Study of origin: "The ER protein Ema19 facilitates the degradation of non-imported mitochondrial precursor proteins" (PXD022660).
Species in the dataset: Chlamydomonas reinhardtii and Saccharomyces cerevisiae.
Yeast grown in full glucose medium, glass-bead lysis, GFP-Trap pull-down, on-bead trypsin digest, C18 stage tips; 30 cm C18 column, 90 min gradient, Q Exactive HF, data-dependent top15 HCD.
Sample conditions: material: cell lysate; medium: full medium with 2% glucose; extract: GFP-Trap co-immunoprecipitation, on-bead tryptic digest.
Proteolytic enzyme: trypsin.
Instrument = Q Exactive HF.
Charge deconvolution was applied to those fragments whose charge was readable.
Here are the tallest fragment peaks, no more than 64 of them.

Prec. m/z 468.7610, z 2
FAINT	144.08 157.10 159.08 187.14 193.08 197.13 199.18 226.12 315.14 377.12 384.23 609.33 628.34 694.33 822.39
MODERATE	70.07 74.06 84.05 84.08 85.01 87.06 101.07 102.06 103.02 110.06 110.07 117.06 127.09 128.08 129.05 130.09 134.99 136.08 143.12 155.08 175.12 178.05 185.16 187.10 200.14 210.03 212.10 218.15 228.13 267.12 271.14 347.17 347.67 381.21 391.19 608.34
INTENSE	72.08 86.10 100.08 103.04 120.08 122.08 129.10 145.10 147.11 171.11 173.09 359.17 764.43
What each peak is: 147.11 y1, 218.15 y2, 381.21 y3, 608.34 y5, 764.43 y7, 173.09 b2, 129.10 y1-H2O, 130.09 y1-NH3, 200.14 y2-H2O, 155.08 b2-H2O, 212.10 b3-H2O, 145.10 a2, 271.14 int. GVN, 384.23 int. GVNI, 72.08 imm(V), 74.06 imm(T), 84.08 imm(K-NH3), 86.10 imm(L/I), 87.06 imm(N), 136.08 imm(Y)
Peptide matches:
* ATGVNIYAK | high
Mods: none | Error: -0.2 ppm | Explained intensity: 49% | Bonds covered: 5 of 8 | Protein's organism: Saccharomyces cerevisiae | Residues the ladder does not order: A1-T2, G3-V4, N5-I6